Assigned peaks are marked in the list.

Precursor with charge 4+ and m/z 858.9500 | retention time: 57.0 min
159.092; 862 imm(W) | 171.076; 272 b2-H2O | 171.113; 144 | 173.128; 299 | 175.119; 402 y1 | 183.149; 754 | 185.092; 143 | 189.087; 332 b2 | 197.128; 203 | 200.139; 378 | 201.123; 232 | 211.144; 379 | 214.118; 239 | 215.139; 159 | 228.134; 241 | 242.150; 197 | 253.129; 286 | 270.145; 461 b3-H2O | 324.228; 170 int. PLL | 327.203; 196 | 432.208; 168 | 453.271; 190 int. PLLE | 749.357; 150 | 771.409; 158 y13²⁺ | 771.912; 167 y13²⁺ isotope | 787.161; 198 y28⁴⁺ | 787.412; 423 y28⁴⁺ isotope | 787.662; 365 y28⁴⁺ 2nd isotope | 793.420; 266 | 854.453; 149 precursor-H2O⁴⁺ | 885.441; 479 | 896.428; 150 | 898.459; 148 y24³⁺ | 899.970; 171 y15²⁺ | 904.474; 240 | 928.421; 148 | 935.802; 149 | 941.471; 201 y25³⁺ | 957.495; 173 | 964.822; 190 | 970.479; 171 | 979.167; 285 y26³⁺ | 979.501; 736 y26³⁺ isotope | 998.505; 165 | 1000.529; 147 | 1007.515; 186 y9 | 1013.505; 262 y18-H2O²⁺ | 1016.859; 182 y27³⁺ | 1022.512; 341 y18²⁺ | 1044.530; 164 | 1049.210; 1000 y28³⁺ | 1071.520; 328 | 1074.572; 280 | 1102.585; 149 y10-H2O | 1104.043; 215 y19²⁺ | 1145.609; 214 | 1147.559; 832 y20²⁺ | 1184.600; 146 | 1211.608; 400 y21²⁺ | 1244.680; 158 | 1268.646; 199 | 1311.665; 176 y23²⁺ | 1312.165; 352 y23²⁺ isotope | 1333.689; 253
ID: STVPLLEASLKSYGGMAWHQRLPYISAVSDR - 99%
Molecular formula: C154H242N42O45S | Calculated monoisotopic mass: 3431.7660 Da | Precursor error: +1.4 ppm | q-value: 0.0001 | Protein's organism: Drosophila melanogaster | Neutral mass: 3431.771 Da | Residues the ladder does not order: S1-T2, S9-L10, G14-M16, A17-W18, H19-L22, P23-D30

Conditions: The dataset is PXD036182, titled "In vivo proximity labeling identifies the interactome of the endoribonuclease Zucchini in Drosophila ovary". Source organism: Drosophila melanogaster. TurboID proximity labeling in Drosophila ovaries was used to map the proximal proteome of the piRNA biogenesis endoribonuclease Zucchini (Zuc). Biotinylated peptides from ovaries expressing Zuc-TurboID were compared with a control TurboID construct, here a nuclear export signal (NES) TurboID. The sample: material: ovary; genotype: transgenic Zucchini-TurboID; treatment: bait: Zucchini-TurboID; extract: streptavidin-enriched biotinylated peptides. Protease: trypsin. Data were collected with HCD fragmentation on Orbitrap Eclipse.